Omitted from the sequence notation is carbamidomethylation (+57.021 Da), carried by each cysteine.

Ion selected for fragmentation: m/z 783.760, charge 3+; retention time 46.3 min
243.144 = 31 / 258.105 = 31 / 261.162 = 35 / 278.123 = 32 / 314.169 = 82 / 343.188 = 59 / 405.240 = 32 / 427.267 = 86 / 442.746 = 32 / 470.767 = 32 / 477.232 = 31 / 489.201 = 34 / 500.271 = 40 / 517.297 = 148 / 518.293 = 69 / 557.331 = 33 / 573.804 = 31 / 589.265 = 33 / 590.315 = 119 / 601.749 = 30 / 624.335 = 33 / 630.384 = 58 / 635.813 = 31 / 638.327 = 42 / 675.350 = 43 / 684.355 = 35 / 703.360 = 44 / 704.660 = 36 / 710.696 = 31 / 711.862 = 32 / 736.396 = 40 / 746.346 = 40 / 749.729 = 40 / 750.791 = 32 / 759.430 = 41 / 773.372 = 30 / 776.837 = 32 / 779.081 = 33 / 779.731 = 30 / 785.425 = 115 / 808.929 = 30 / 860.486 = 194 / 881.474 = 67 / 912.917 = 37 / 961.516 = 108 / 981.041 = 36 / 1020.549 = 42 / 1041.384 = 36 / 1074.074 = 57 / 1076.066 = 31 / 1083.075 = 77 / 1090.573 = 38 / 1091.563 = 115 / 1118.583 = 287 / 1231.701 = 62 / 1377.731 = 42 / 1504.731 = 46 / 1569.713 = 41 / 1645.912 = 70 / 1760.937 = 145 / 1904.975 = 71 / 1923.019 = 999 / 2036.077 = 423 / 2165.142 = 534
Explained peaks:
- 517.297: y4+
- 630.384: y5+
- 759.430: y6+
- 860.486: y7+
- 961.516: y8+
- 1090.573: y9+
- 1645.912: y14+
- 1923.019: y16+
- 2036.077: y17+
- 2165.142: y18+
- 1083.075: y18++
- 1118.583: y19++
- 314.169: b3+
- 590.315: b5+
- 573.804: b10++
- 500.271: y4-NH3+
- 1904.975: y16-H2O+
- 1074.074: y18-H2O++
- 773.372: b7-H2O+
- 736.396: b13-H2O++
- 243.144: internal-NK
- 477.232: internal-AEIY
Peptide: LAEIYNSINKLETTEIQELK (0.99)
Formula: C104H173N25O36 | Theoretical neutral mass: 2348.2475 Da | Intensity explained: 65% | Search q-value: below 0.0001 | Protein match: Ca-activated chloride channel family protein (SAMN05444388_10996, A0A1M5S2A4) | Species: Flavobacterium johnsoniae

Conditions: In terms of species, the sample is from Flavobacterium johnsoniae. The digesting enzyme was trypsin. These spectra were measured on timsTOF Pro.